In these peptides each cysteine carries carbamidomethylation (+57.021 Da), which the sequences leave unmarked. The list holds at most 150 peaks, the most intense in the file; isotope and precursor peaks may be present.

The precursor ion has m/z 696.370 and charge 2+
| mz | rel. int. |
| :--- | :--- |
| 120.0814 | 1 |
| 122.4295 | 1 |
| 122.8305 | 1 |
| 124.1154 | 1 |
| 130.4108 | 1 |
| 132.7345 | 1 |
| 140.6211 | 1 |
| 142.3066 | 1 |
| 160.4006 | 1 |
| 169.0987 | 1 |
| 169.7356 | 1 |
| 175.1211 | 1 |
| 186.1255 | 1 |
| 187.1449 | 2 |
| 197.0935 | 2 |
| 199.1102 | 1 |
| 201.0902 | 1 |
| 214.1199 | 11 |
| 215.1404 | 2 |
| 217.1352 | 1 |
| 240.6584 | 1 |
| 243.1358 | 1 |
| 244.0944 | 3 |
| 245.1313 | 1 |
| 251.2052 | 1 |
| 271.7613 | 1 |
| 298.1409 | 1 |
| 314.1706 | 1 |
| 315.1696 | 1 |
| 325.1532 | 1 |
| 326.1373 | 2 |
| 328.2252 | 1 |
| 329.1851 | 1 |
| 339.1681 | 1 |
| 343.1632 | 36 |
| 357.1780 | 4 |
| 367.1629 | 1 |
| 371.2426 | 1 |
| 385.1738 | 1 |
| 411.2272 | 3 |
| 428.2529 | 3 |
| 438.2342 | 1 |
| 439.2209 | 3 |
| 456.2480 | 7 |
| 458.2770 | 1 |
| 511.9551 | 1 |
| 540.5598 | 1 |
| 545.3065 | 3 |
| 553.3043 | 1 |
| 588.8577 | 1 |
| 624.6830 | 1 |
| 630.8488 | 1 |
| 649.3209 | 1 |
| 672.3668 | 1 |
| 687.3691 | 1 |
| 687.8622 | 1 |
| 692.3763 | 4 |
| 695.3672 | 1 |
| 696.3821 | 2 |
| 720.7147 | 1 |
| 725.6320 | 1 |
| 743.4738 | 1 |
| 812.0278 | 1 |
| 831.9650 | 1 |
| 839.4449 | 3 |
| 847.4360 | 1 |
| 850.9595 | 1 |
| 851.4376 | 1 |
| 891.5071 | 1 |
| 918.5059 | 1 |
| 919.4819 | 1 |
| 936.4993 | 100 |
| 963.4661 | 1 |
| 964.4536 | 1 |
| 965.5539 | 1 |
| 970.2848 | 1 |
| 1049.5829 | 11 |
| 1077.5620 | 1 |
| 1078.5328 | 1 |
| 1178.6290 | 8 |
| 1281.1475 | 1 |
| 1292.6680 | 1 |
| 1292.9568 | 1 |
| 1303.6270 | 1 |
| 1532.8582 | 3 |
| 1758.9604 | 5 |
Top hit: VNELPFFSSPVR, firm, 99%
Modified residues: none | Molecular formula: C65H98N16O18 | Calculated monoisotopic mass: 1390.7245 Da | From protein: Malate dehydrogenase (A0A0B6VM41) | Residues whose order the peaks leave open: P10-V11
Fragment matches: [(936.4993, "y8"), (343.1632, "b3"), (1049.5829, "y9"), (214.1199, "b2"), (1178.6290, "y10"), (456.2480, "b4"), (357.1780, "internal NEL"), (692.3763, "y6"), (244.0944, "internal NE"), (545.3065, "y5"), (439.2209, "b4-NH3"), (428.2529, "a4"), (839.4449, "y7"), (326.1373, "b3-NH3"), (215.1404, "internal EL-CO"), (197.0935, "b2-NH3"), (458.2770, "y4"), (315.1696, "a3"), (687.8622, "parent-NH3^2"), (1292.6680, "y11"), (186.1255, "a2"), (371.2426, "y3"), (175.1211, "y1"), (243.1358, "internal EL"), (339.1681, "internal NEL-H2O"), (553.3043, "b5"), (217.1352, "internal PF-CO"), (438.2342, "b4-H2O"), (245.1313, "internal PF"), (847.4360, "b7"), (325.1532, "b3-H2O"), (687.3691, "parent-H2O^2"), (120.0814, "F immonium")]

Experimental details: The sample derives from Diplonema papillatum. Recorded for this sample: strain: ATCC 50162; material: cells; medium: ocean salt medium with 1% horse serum and 0.04% yeast extract; time: late exponential phase. The proteins had been digested by trypsin. Note that the instrument was LTQ Orbitrap Elite. Fragment peaks have been charge-reduced to 1+ wherever their charge could be determined.